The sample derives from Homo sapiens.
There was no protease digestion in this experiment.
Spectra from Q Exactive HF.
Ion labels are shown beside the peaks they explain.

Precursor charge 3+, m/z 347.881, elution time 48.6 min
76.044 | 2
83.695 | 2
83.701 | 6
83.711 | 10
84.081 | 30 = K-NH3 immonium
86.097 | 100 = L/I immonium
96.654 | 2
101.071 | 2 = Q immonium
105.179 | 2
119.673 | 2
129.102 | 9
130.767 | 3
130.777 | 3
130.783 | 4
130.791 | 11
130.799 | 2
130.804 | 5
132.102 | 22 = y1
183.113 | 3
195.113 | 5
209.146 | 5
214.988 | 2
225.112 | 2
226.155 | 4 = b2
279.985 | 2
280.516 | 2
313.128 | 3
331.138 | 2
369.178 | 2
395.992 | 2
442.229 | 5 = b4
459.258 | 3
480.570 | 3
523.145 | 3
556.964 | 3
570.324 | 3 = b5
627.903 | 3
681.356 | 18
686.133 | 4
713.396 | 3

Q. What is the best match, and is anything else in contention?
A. KPSEKIQVL [0.95]